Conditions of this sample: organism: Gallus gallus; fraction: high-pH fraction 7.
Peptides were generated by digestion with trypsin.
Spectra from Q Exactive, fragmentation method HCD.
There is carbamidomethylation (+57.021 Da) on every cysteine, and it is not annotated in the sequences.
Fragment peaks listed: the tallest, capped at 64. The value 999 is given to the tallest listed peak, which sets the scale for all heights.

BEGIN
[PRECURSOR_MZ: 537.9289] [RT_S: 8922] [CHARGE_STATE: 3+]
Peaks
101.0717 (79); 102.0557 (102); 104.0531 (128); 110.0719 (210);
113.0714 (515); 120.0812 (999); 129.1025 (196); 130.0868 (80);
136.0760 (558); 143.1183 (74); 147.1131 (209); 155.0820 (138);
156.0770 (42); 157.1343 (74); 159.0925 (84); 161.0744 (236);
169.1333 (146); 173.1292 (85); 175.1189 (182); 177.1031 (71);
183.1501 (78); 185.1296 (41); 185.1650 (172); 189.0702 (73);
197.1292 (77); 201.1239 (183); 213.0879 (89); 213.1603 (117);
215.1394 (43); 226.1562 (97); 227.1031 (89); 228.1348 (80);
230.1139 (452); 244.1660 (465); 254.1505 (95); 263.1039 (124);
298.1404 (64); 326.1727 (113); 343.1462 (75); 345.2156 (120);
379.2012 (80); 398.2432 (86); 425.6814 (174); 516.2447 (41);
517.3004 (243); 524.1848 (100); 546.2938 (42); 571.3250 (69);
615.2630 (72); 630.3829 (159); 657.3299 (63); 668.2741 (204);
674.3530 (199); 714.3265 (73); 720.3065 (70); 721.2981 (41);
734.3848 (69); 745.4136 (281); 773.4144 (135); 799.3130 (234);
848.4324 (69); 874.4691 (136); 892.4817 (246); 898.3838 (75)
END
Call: GMYDGPVFDLTATPK - secure
Mods: none | Chemical formula: C73H110N16O23S | Bond coverage: 9 of 14
Assigned peaks: 147.11 y1, 244.17 y2, 345.22 y3, 517.30 y5, 630.38 y6, 745.41 y7, 892.48 y8, 189.07 b2, 524.18 b5, 720.31 b7, 129.10 y1-H2O, 130.09 y1-NH3, 226.16 y2-H2O, 398.24 y4-H2O, 874.47 y8-H2O, 161.07 a2, 155.08 GP internal, 169.13 PV-CO internal, 197.13 PV internal, 215.14 LT internal, 254.15 GPV internal, 263.10 FD internal, 104.05 imm(M), 120.08 imm(F), 136.08 imm(Y)